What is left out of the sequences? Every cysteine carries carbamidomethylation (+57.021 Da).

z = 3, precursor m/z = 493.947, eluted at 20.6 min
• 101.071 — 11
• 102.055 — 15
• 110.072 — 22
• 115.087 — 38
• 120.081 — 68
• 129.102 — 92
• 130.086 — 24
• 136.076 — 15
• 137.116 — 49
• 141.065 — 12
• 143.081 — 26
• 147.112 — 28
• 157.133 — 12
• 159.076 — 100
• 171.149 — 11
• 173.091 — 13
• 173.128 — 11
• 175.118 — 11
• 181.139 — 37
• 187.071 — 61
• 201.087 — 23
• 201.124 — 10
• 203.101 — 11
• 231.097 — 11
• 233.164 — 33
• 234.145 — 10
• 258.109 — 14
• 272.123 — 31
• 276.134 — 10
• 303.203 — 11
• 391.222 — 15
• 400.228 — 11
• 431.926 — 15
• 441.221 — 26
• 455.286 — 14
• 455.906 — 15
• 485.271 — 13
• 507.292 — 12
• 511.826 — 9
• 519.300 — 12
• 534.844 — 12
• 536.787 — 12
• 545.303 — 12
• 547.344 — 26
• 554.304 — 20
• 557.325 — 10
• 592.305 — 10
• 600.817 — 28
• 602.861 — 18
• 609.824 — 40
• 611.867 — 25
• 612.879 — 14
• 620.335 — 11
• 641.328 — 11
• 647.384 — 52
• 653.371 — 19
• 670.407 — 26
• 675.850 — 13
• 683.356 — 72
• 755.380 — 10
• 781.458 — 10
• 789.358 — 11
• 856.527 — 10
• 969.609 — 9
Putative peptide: DAAEAIKKHNVGVK
Estimated confidence: firm, 99%
Other possibilities: none close
Intensity explained: 41% | Bonds covered: 9 of 13 | Organism: Homo sapiens
Fragment matches: 147.112 (y1); 303.203 (y3); 653.371 (y6); 781.458 (y7); 455.286 (y8^2); 511.826 (y9^2); 547.344 (y10^2); 611.867 (y11^2); 647.384 (y12^2); 431.926 (y12^3); 187.071 (b2); 258.109 (b3); 129.102 (y1-18); 130.086 (y1-17); 602.861 (y11-18^2); 159.076 (a2); 272.123 (int. AAE); 102.055 (imm E); 110.072 (imm H)

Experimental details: The sample under study is from Homo sapiens. Experimental condition: material: cell lysate; method: SILAC, Q Exactive; silac pair: MCF-10A vs MCF-7. Digested with trypsin. Fragmented by HCD.